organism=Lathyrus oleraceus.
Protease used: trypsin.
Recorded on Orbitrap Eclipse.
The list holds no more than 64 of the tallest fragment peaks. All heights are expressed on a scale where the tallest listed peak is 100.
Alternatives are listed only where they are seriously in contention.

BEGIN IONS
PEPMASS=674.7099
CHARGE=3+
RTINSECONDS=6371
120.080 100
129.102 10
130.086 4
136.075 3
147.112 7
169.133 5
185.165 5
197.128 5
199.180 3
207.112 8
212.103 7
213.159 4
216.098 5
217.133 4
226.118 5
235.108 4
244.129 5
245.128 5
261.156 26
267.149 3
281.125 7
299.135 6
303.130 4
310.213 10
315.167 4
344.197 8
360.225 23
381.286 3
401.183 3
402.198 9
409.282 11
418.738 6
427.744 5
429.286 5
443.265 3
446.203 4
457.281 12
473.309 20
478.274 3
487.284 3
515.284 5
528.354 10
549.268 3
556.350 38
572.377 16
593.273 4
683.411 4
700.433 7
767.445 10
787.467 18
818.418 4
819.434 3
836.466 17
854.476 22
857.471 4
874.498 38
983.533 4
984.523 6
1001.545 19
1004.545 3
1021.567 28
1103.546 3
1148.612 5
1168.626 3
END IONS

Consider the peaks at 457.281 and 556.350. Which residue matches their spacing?
The gap equals 99.069 and corresponds to valine (V), which has a residue mass of 99.068.

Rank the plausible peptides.
FPVIVPNSFFSSQVIVNK [fairly high, 95%]

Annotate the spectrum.
120.080  F immonium
129.102  y1-H2O
130.086  y1-NH3
147.112  y1
169.133  int. PV-CO
185.165  int. VI-CO
197.128  int. PV
207.112  int. SF-CO
212.103  int. PN
213.159  int. VI
216.098  int. SQ
217.133  a2
235.108  int. SF
244.129  y2-NH3
245.128  b2
261.156  y2
281.125  int. PNS-H2O
299.135  int. PNS
303.130  int. SSQ
310.213  int. PVI
315.167  int. SQV
344.197  b3
360.225  y3
402.198  int. SSQV
409.282  int. PVIV
429.286  a4
446.203  int. PNSF
457.281  b4
473.309  y4
528.354  a5
556.350  b5
572.377  y5
593.273  int. PNSFF
683.411  y6-NH3
700.433  y6
767.445  b7
787.467  y7
836.466  b8-H2O
854.476  b8
857.471  y8-NH3
874.498  y8
983.533  b9-H2O
984.523  b9-NH3
1001.545  b9
1004.545  y9-NH3
1021.567  y9
1148.612  b10
1168.626  y10

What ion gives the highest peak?
At m/z 120.080: F immonium, corresponding to the immonium ion of phenylalanine.

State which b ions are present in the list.
b2, b3, b4, b5, b7, b8, b9 and b10.

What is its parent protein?
Mechanosensitive ion channel MscS domain-containing protein (KIW84_045320, A0A9D4XK46, Pisum sativum), residues 415 to 432.